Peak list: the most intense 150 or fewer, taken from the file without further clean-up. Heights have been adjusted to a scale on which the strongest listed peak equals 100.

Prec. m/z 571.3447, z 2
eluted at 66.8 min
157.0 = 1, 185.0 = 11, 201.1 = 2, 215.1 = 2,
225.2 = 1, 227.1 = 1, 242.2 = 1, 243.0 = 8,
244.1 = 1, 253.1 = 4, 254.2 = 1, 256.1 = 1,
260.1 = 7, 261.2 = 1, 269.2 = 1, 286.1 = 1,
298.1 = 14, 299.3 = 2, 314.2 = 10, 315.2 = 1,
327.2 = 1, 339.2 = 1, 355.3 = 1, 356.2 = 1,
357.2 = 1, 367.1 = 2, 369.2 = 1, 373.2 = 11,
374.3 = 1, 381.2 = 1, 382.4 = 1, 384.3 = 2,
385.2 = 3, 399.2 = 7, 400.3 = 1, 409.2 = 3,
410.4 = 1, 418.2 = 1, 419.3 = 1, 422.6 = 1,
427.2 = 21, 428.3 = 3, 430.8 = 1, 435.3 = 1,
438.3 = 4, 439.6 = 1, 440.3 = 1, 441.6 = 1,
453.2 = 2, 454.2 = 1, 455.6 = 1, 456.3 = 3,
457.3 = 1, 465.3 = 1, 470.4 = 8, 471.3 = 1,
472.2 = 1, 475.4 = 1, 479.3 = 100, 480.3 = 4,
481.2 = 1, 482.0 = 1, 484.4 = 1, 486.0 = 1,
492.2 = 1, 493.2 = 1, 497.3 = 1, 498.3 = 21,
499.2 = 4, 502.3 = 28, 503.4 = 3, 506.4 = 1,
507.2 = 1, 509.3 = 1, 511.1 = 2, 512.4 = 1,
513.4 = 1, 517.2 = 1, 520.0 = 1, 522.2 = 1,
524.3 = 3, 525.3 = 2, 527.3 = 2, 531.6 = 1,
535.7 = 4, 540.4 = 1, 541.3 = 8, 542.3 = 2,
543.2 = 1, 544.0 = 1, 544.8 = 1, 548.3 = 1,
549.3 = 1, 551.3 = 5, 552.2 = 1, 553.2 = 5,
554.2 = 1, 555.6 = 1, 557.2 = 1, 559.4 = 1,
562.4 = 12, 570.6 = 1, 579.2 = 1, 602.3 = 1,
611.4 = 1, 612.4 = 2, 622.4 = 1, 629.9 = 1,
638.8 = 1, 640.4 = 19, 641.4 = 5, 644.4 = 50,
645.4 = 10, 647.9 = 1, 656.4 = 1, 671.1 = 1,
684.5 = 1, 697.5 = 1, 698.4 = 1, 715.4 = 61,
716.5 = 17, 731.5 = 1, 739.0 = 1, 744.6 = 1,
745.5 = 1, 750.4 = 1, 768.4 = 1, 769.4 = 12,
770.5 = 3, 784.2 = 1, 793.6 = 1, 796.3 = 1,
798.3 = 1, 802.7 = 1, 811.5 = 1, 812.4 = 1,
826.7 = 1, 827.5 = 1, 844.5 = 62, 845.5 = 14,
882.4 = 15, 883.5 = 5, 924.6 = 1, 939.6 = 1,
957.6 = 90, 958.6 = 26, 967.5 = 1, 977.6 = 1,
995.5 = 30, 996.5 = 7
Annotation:
m/z 260.1: y2
m/z 373.2: y3
m/z 502.3: y4
m/z 644.4: y6
m/z 715.4: y7
m/z 844.5: y8
m/z 957.6: y9
m/z 479.3: y9(2+)
m/z 535.7: y10(2+)
m/z 185.0: b2
m/z 298.1: b3
m/z 427.2: b4
m/z 498.3: b5
m/z 640.4: b7
m/z 769.4: b8
m/z 882.4: b9
m/z 995.5: b10
m/z 409.2: b4-18
m/z 551.3: b6-18
m/z 399.2: a4
m/z 541.3: a6
m/z 562.4: precursor-18(2+)
m/z 374.3: y3 iso1
m/z 410.4: b4-18 iso1
m/z 428.3: b4 iso1
m/z 499.2: b5 iso1
m/z 503.4: y4 iso1
m/z 552.2: b6-18 iso1
m/z 641.4: b7 iso1
m/z 645.4: y6 iso1
m/z 716.5: y7 iso1
m/z 770.5: b8 iso1
m/z 845.5: y8 iso1
m/z 883.5: b9 iso1
m/z 958.6: y9 iso1
m/z 996.5: b10 iso1
Proposed sequence: AILEAAAELLK, 0.99
Monoisotopic mass: 1140.6754 Da | Precursor mass error: -0.5 ppm | Share of listed intensity explained: 82% | Cleavages seen: 9 of 10 | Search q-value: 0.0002 | Neutral mass: 1140.675 Da | Order not fixed by the main ion series: none

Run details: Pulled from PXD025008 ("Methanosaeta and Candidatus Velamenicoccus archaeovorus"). Sample conditions: run type: fraction series; organism: Methanosaeta and Candidatus Velamenicoccus archaeovorus (enrichment culture); material: cells; medium: methanogenic medium with limonene as carbon source; extract: 10 000 S pellet (10kS cells); fraction: gel slice 01. Digestion enzyme: trypsin. The instrument was LTQ Orbitrap Velos, and the fragmentation method was CID. Fragment masses are of low resolution, good to about 0.5 m/z.